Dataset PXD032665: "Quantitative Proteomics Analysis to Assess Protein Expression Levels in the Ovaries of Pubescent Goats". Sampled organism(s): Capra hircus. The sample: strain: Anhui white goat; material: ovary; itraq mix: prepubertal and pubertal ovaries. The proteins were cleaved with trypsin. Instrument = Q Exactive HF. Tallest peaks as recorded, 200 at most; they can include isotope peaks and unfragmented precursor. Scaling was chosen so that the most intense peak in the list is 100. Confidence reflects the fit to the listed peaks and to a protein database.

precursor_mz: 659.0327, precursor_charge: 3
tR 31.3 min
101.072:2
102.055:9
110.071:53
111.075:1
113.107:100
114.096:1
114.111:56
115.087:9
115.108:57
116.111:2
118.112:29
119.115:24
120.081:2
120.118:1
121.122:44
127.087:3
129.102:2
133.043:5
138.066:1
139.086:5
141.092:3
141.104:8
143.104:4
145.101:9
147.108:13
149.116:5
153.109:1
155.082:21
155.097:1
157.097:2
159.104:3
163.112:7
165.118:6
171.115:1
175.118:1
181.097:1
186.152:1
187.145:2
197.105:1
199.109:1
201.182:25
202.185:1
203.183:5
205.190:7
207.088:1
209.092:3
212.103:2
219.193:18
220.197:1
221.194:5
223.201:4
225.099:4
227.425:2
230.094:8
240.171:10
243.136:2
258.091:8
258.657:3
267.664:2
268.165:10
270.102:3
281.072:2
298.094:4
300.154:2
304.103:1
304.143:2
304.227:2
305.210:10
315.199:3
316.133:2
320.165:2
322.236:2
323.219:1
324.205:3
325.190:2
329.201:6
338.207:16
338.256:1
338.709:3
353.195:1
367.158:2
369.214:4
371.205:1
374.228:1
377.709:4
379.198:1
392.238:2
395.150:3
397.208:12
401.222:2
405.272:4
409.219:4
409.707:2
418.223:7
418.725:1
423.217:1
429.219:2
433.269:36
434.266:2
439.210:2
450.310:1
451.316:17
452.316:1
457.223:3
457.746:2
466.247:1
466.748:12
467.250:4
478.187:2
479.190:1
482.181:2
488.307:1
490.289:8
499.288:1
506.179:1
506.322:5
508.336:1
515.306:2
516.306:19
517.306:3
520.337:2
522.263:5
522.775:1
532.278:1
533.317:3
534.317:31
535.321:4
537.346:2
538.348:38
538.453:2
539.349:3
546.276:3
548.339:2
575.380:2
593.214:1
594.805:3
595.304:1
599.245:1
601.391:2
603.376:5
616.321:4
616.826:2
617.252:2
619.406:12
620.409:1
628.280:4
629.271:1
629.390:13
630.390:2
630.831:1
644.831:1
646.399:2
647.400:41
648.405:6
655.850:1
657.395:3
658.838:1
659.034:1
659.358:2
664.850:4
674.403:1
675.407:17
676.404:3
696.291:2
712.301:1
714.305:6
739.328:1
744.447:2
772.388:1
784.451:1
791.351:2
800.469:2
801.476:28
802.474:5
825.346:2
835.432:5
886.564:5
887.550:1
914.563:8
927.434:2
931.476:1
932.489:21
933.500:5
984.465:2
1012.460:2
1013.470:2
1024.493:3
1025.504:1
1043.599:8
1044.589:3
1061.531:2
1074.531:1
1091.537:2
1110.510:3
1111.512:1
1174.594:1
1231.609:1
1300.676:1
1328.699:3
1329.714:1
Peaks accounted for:
101.072 → Q immonium
102.055 → E immonium
110.071 → H immonium
111.075 → H immonium+i
113.107 → tag reporter
114.111 → tag reporter
115.108 → tag reporter
116.111 → tag reporter
118.112 → tag reporter
119.115 → tag reporter
120.118 → tag reporter
121.122 → tag reporter
127.087 → internal PG-CO
133.043 → C(cam) immonium
155.082 → internal PG
207.088 → internal HS-H2O
225.099 → internal HS
230.094 → internal PC(+57.02)-CO
258.091 → internal PC(+57.02)
268.165 → internal LPG
270.102 → internal C(+57.02)H-CO
298.094 → internal C(+57.02)H
300.154 → internal GIE
305.210 → cleaved tag
329.201 → y3-H2O²⁺
338.207 → y3²⁺
338.709 → y3²⁺+i
369.214 → internal TLPG
395.150 → internal PC(+57.02)H
397.208 → internal PGIE
405.272 → a1
409.219 → y4-H2O²⁺
409.707 → y4-NH3²⁺
418.223 → y4²⁺
418.725 → y4²⁺+i
433.269 → b1
451.316 → y1
452.316 → y1+i
457.746 → y5-H2O²⁺
466.748 → y5²⁺
467.250 → y5²⁺+i
482.181 → internal PC(+57.02)HS
506.322 → a2
516.306 → b2-H2O
517.306 → b2-H2O+i
520.337 → y2-H2O
522.263 → y6-H2O²⁺
534.317 → b2
535.321 → b2+i
538.348 → y2
539.349 → y2+i
616.321 → y8²⁺
616.826 → y8²⁺+i
619.406 → a3
620.409 → a3+i
629.390 → b3-H2O
630.390 → b3-H2O+i
647.400 → b3
648.405 → b3+i
657.395 → y3-H2O
659.034 → parent³⁺
664.850 → y9²⁺
675.407 → y3
676.404 → y3+i
744.447 → b4
784.451 → b5-NH3
801.476 → b5
802.474 → b5+i
835.432 → y4
886.564 → a6
914.563 → b6
932.489 → y5
933.500 → y5+i
1043.599 → b7
1061.531 → y6
1300.676 → b9
1328.699 → y9
Candidates:
- (+304.21)-QTLPGIEPC(+57.02)HSK(+304.21)	confident, 99%
Modified residues: an iTRAQ 8-plex tag on the N-terminus, carbamidomethylation on C9 and an iTRAQ 8-plex tag on K12; Molecular formula: C72[13C]14H143N23[15N]2O25S; Mass error: -2.8 ppm; Stretches of unproven order: none